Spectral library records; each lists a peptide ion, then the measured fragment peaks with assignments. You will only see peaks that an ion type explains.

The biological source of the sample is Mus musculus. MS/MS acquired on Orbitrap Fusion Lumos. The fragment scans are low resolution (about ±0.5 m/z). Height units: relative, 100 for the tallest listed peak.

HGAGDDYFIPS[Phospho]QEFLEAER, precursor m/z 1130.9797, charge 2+
167.10	16	a(2)
175.05	28	y(1)
195.10	45	b(2)
248.10	19	b(3)-H2O
266.14	12	b(3)
375.25	22	y(3)
438.23	14	b(5)
535.22	18	b(6)-H2O
553.23	29	b(6)
617.31	12	y(5)
688.23	17	a(7)
698.37	11	b(7)-H2O
716.25	23	b(7)
764.36	16	y(6)
835.31	26	a(8)
863.43	29	b(8)
864.44	14	b(8) isotope
948.39	15	a(9)
976.43	19	b(9)
977.42	14	b(9) isotope
1073.61	11	b(10)
1187.58	100	y(10)-H3PO4
1300.75	12	y(11)-H3PO4
Est. probability: 99%

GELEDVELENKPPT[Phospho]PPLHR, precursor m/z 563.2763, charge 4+
159.00	45	a(2)
175.13	32	y(1)
187.10	78	b(2)
272.20	25	a(3)
351.95	23	y(6)-H3PO4^2+
448.92	30	y(8)-H3PO4^2+
497.88	62	y(8)^2+
619.36	100	y(5)
620.31	47	y(5) isotope
799.52	26	y(7)-H3PO4
804.52	23	y(13)^2+
896.49	34	y(8)-H3PO4
897.50	33	y(7)
994.55	33	y(8)
Est. probability: 99%